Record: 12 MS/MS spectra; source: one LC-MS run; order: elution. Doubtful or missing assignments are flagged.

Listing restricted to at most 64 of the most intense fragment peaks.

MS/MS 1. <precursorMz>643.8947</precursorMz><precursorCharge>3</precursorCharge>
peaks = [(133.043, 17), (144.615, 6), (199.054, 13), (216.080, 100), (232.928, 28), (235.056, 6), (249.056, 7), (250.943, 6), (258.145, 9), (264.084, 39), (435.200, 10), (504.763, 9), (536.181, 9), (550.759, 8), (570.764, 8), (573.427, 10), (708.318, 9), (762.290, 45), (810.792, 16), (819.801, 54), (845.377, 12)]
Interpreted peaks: 133.043 (a1) | 258.145 (y2-NH3) | 264.084 (a2) | 435.200 (y3) | 708.318 (y5) | 762.290 (y13++) | 810.792 (y14-H2O++) | 819.801 (y14++) | 845.377 (y6)
Best match: C[Carbamidomethyl]MN[Deamidated]GGSC[Carbamidomethyl]SDDHC[Carbamidomethyl]LC[Carbamidomethyl]QK
Assignment confidence: fair

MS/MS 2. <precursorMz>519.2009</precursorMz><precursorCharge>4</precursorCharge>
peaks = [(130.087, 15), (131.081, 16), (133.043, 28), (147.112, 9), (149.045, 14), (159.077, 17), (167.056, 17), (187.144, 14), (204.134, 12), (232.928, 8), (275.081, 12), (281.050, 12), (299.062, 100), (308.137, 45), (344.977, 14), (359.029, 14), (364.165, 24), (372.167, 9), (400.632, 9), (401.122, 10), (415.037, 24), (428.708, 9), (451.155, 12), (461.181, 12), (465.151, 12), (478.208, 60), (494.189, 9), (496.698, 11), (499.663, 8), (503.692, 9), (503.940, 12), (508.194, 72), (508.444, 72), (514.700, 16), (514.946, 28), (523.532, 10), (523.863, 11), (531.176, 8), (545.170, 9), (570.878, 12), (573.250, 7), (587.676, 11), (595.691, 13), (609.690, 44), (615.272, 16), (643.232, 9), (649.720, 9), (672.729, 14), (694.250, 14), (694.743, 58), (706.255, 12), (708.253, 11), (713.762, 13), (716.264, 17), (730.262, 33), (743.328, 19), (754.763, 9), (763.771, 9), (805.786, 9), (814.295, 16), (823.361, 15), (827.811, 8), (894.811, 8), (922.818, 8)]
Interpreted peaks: 130.087 (y1-NH3) | 131.081 (a2) | 133.043 (imm C(cam)) | 147.112 (y1) | 159.077 (b2) | 204.134 (y2) | 308.137 (y5++) | 364.165 (y3) | 372.167 (y7++) | 428.708 (y8++) | 461.181 (y4-NH3) | 478.208 (y4) | 514.700 (precursor-H2O++++) | 514.946 (precursor-NH3++++) | 573.250 (y10++) | 615.272 (y5) | 713.762 (y12++) | 743.328 (y7) | 827.811 (y14++)
Best match: TGC[Carbamidomethyl]TDINEC[Carbamidomethyl]EIGAHNC[Carbamidomethyl]GK + a calcium ion in place of two protons (+37.947 Da) (site open)
Assignment confidence: good

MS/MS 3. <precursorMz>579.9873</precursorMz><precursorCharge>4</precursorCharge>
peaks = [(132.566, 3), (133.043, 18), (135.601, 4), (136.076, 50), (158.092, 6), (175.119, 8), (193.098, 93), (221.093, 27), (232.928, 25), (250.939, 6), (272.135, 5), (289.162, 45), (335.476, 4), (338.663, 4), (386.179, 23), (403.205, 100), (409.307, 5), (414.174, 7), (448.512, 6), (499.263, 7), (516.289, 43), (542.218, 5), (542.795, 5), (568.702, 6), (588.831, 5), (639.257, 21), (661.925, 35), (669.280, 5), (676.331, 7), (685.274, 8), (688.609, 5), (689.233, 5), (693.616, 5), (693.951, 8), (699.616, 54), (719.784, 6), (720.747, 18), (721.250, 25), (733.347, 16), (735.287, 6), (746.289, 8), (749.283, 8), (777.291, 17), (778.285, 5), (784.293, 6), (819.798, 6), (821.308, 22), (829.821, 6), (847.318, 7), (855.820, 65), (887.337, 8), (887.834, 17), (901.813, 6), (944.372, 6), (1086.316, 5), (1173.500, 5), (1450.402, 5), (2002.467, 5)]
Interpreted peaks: 133.043 (imm C(cam)) | 136.076 (imm Y) | 158.092 (y1-NH3) | 175.119 (y1) | 193.098 (a2) | 221.093 (b2) | 272.135 (y3-NH3) | 289.162 (y3) | 338.663 (y6++) | 386.179 (y4-NH3) | 403.205 (y4) | 499.263 (y5-NH3) | 516.289 (y5) | 661.925 (y18+++) | 699.616 (y19+++) | 733.347 (y7) | 749.283 (b13++) | 784.293 (b14-NH3++) | 821.308 (b15++)
Best match: GYIGTHC[Carbamidomethyl]GQPVC[Carbamidomethyl]ESGC[Carbamidomethyl]LNGGR with a calcium ion in place of two protons (+37.947 Da) (unlocalised)
Assignment confidence: tentative

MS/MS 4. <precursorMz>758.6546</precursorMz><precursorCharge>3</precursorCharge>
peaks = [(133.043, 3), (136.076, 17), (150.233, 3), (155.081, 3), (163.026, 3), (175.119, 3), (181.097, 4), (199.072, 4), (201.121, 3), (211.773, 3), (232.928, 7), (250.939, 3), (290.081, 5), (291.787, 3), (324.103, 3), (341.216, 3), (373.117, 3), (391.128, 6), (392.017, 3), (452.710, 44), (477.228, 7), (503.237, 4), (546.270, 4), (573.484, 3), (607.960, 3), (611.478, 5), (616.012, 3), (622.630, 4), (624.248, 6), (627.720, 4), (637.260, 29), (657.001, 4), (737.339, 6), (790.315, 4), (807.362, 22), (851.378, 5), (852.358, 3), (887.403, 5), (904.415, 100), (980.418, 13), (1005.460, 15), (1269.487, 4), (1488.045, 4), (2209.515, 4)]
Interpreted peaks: 133.043 (imm C(cam)) | 136.076 (imm Y) | 155.081 (int(PG)) | 175.119 (y1) | 290.081 (int(EC[Carbamidomethyl])) | 324.103 (b2) | 373.117 (int(C[Carbamidomethyl]ET-H2O)) | 391.128 (int(C[Carbamidomethyl]ET)) | 452.710 (y8++) | 477.228 (y4) | 503.237 (y9++) | 624.248 (b4) | 637.260 (y5) | 737.339 (b5) | 807.362 (y7) | 851.378 (b6) | 887.403 (y8-NH3) | 904.415 (y8) | 980.418 (b7) | 1005.460 (y9) | 1269.487 (b9)
Best match: YC[Carbamidomethyl]K[Carbamidomethyl]DINEC[Carbamidomethyl]ETPGIC[Carbamidomethyl]MNGR
Assignment confidence: tentative
Runners-up: YC[Carbamidomethyl]KD[Carbamidomethyl]INEC[Carbamidomethyl]ETPGIC[Carbamidomethyl]MNGR (speculative); [Carbamidomethyl]-YC[Carbamidomethyl]KDINEC[Carbamidomethyl]ETPGIC[Carbamidomethyl]MNGR (speculative)
Too few site-determining ions to place the modification firmly.

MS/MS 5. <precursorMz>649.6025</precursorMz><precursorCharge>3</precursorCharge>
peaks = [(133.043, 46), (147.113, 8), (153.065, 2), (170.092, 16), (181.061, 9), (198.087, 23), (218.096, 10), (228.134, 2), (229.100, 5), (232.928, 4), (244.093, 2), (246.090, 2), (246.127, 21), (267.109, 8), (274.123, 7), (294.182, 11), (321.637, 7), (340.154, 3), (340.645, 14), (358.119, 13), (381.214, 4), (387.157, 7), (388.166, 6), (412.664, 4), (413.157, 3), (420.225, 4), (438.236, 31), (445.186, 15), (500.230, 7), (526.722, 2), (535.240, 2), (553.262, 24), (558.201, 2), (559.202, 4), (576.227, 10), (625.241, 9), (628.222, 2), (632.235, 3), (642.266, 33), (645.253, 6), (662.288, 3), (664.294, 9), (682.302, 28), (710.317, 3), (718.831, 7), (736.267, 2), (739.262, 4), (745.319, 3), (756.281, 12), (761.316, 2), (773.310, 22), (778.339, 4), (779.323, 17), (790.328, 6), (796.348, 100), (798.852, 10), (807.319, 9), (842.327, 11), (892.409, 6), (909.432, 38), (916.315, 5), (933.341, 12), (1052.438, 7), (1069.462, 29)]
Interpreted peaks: 133.043 (imm C(cam)) | 147.113 (y1) | 228.134 (int(LN)) | 244.093 (int(NE)) | 246.127 (int(C[Carbamidomethyl]L-CO)) | 274.123 (int(C[Carbamidomethyl]L)) | 294.182 (y2) | 381.214 (y3) | 388.166 (int(C[Carbamidomethyl]LN)) | 420.225 (y4-H2O) | 438.236 (y4) | 445.186 (int(C[Carbamidomethyl]LNG)) | 526.722 (y9-NH3++) | 535.240 (y9++) | 553.262 (y5) | 559.202 (b4-NH3) | 576.227 (b4) | 664.294 (y6-H2O) | 682.302 (y6) | 778.339 (y7-H2O) | 779.323 (y7-NH3) | 796.348 (y7) | 892.409 (y8-NH3) | 909.432 (y8) | 1052.438 (y9-NH3) | 1069.462 (y9)
Best match: [Carbamidomethyl]-NMC[Carbamidomethyl]LNGMC[Carbamidomethyl]INEDGSFK
Assignment confidence: tentative
Runners-up: NM[Carbamidomethyl]C[Carbamidomethyl]LNGMC[Carbamidomethyl]INEDGSFK (speculative)
Too few site-determining ions to place the modification firmly.

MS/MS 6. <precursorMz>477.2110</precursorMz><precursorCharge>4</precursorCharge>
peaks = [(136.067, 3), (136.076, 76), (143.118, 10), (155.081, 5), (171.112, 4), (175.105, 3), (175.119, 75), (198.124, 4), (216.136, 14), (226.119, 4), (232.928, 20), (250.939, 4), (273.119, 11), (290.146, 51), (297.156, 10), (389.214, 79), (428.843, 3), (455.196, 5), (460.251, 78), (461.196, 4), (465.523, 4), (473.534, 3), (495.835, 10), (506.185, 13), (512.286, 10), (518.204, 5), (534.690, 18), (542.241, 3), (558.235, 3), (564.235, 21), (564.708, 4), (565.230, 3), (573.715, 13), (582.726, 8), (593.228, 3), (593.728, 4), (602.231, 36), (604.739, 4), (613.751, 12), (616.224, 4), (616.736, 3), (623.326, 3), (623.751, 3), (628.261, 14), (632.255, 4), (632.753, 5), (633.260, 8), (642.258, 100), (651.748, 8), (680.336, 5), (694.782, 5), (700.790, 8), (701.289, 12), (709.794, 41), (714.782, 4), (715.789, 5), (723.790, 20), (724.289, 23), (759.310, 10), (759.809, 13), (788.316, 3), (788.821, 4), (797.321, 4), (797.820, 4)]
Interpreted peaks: 136.076 (imm Y) | 143.118 (int(AV-CO)) | 155.081 (int(PG)) | 171.112 (int(AV)) | 175.119 (y1) | 198.124 (b2-H2O) | 216.136 (b2) | 226.119 (int(PGA)) | 273.119 (y2-NH3) | 290.146 (y2) | 297.156 (int(PGAA)) | 389.214 (y3) | 460.251 (y4) | 512.286 (b6) | 518.204 (y9++) | 573.715 (y10-H2O++) | 582.726 (y10++) | 604.739 (b12-H2O++) | 613.751 (b12++) | 623.326 (y5) | 623.751 (y11-NH3++) | 632.255 (y11++) | 632.753 (y11++ iso1) | 633.260 (b13-H2O++) | 642.258 (b13++) | 680.336 (y6) | 714.782 (b14-H2O++) | 723.790 (b14++) | 724.289 (y13-H2O++) | 759.310 (b15++) | 759.809 (y14-H2O++) | 788.316 (y15-H2O++) | 788.821 (y15-NH3++) | 797.321 (y15++) | 797.820 (y15++ iso1)
Best match: SKPGAAMVEMADGYAVDR plus a calcium ion in place of two protons (+37.947 Da), site not determined
Assignment confidence: good

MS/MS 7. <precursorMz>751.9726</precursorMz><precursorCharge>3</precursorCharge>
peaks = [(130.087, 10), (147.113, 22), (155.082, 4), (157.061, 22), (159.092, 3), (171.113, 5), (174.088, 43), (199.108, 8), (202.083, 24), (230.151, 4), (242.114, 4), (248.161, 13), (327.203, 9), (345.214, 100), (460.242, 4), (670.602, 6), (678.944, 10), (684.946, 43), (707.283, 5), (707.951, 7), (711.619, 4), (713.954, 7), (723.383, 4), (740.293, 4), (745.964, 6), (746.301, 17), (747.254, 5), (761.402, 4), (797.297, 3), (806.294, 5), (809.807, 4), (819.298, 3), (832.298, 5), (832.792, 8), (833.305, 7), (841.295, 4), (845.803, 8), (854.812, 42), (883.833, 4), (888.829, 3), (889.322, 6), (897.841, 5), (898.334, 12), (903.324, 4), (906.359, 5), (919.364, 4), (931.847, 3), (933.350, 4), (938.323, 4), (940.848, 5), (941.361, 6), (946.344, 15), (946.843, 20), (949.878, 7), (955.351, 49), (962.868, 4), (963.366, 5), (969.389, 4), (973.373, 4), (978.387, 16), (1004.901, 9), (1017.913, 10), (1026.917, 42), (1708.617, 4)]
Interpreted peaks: 130.087 (y1-NH3) | 147.113 (y1) | 155.082 (int(PG)) | 171.113 (int(PT-CO)) | 174.088 (a2) | 199.108 (int(PT)) | 202.083 (b2) | 230.151 (y2-H2O) | 242.114 (int(SPG)) | 248.161 (y2) | 327.203 (y3-H2O) | 345.214 (y3) | 460.242 (y4) | 684.946 (y18+++) | 713.954 (y19+++) | 745.964 (precursor-H2O+++) | 746.301 (precursor-NH3+++) | 761.402 (y7) | 897.841 (y15-NH3++) | 906.359 (y15++) | 941.361 (y16-NH3++) | 949.878 (y16++) | 969.389 (y17-H2O++) | 978.387 (y17++) | 1017.913 (y18-H2O++) | 1026.917 (y18++)
Best match: NSPGSFIC[Carbamidomethyl]EC[Carbamidomethyl]SSESTLDPTK plus a calcium ion in place of two protons (+37.947 Da), site not determined
Assignment confidence: tentative

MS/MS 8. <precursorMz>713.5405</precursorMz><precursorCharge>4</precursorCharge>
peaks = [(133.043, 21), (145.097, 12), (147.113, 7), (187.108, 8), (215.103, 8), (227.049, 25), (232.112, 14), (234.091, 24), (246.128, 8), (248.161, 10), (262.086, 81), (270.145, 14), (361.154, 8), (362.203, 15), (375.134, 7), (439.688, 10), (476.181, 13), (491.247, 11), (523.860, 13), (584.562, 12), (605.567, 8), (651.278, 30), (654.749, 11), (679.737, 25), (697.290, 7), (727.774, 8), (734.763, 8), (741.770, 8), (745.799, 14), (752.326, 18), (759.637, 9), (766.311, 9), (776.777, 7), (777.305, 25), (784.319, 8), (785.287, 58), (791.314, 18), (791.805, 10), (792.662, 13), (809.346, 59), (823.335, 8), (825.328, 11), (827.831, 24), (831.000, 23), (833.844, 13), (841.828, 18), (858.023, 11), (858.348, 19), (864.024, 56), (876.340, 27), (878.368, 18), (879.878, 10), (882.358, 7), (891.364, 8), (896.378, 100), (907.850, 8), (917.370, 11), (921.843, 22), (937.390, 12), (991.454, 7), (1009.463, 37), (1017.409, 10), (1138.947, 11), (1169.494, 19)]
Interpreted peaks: nothing assigned
Best match: none found

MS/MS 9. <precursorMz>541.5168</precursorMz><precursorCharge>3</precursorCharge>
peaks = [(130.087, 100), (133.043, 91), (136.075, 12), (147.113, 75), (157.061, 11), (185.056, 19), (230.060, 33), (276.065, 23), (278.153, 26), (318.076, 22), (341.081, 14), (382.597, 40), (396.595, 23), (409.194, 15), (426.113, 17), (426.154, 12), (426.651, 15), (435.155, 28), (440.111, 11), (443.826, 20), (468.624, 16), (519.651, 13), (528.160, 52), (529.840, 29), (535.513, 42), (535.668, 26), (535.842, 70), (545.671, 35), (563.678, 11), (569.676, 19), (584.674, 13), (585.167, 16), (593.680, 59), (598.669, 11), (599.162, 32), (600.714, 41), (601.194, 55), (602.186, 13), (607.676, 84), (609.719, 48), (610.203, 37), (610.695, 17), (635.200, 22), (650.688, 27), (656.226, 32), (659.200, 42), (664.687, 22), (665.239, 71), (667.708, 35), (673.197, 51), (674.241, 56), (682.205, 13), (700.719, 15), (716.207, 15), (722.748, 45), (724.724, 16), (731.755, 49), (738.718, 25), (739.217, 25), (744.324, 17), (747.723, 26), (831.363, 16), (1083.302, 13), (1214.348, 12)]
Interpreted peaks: 130.087 (y1-NH3) | 133.043 (a1) | 136.075 (imm Y) | 147.113 (y1) | 276.065 (b2) | 278.153 (y2) | 409.194 (y3) | 535.513 (precursor-H2O+++) | 535.842 (precursor-NH3+++) | 665.239 (y11-H2O++) | 674.241 (y11++) | 722.748 (y12-H2O++) | 731.755 (y12++) | 744.324 (y6) | 831.363 (y7) | 1083.302 (b9) | 1214.348 (b10)
Best match: C[Carbamidomethyl]DEGYESGFMMMK plus a calcium ion in place of two protons (+37.947 Da), site not determined
Assignment confidence: good

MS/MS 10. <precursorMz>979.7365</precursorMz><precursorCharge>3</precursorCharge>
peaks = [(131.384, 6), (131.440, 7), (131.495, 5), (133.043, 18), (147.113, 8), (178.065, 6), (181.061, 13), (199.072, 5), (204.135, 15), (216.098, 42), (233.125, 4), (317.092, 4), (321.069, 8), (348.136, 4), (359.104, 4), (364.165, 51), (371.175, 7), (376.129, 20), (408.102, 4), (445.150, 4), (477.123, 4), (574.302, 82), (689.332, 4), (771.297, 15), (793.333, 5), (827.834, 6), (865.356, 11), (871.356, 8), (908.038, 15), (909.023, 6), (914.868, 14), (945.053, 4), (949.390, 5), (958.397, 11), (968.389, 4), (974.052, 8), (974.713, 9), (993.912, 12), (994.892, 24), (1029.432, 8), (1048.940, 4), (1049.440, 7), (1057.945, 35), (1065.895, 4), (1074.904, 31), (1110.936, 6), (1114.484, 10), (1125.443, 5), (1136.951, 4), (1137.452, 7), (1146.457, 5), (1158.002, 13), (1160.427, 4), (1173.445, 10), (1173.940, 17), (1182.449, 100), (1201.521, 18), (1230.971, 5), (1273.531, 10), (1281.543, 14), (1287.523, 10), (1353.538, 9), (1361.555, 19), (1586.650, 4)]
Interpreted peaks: 133.043 (imm C(cam)) | 147.113 (y1) | 199.072 (b2-NH3) | 204.135 (y2) | 216.098 (b2) | 321.069 (int(C[Carbamidomethyl]C[Carbamidomethyl])) | 348.136 (a3) | 359.104 (b3-NH3) | 364.165 (y3) | 371.175 (int(PIC[Carbamidomethyl])) | 376.129 (b3) | 408.102 (int(C[Carbamidomethyl]C[Carbamidomethyl]S)) | 574.302 (y5) | 793.333 (y13++) | 827.834 (y14-H2O++) | 865.356 (y15++) | 908.038 (y24+++) | 949.390 (y16-H2O++) | 958.397 (y16++) | 974.052 (precursor-NH3+++) | 993.912 (y17++) | 1029.432 (y18++) | 1048.940 (y19-H2O++) | 1049.440 (y19-NH3++) | 1057.945 (y19++) | 1114.484 (y20++) | 1158.002 (y21++) | 1201.521 (y22++) | 1281.543 (y23++) | 1361.555 (y24++)
Best match: SQC[Carbamidomethyl]C[Carbamidomethyl]SSLGAAWGSPC[Carbamidomethyl]TLC[Carbamidomethyl]QVDPIC[Carbamidomethyl]GK and a potassium ion in place of a proton (+37.956 Da), position not fixed by the fragments
Assignment confidence: good

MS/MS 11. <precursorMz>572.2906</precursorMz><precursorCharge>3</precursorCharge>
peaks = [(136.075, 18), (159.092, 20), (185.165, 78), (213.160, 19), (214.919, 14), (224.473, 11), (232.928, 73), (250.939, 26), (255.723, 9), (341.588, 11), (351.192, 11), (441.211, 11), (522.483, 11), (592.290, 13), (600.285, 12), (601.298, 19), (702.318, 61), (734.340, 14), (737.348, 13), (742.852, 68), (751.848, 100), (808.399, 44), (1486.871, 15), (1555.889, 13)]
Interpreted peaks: nothing assigned
Best match: no peptide assigned

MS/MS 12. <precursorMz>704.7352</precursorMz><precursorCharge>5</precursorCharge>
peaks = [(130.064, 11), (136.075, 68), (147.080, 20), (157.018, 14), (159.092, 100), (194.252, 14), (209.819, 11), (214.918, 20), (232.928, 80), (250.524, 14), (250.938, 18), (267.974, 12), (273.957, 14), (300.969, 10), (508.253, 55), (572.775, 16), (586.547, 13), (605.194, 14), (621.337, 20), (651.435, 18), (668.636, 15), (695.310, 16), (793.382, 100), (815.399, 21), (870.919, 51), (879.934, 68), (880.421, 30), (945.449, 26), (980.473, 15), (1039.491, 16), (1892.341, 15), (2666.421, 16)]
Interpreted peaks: 136.075 (imm Y) | 159.092 (imm W) | 508.253 (b4) | 621.337 (b5) | 793.382 (b7) | 815.399 (y14++) | 870.919 (y15-H2O++) | 879.934 (y15++) | 945.449 (y16++)
Best match: RSTYLGDWYSVNWMEDSDVEDLTKETLHK as its M+2 isotope
Assignment confidence: tentative

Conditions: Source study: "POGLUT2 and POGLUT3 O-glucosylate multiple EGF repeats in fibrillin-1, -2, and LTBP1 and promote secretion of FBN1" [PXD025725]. Origin (species): Homo sapiens. The study maps O-glucosylation of EGF repeats on fibrillin-1, fibrillin-2 and LTBP1 by the O-glucosyltransferases POGLUT2 and POGLUT3. Endogenous FBN1 immunoprecipitated from primary dermal fibroblast medium and recombinant protein fragments expressed in wild-type or POGLUT2/3 double-knockout HEK293T cells were digested and analysed by LC-MS/MS to find and quantify modified peptides. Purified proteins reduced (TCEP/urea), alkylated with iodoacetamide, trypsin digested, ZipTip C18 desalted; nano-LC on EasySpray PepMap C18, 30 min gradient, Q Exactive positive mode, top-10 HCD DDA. The sample: strain: HEK293T; material: recombinant protein purified from conditioned medium; genotype: POGLUT2 and POGLUT3 double knockout; protein: FBN1 N-terminal fragment. The peptides come from proteins digested with trypsin. Fragmentation by HCD; spectra measured on Q Exactive.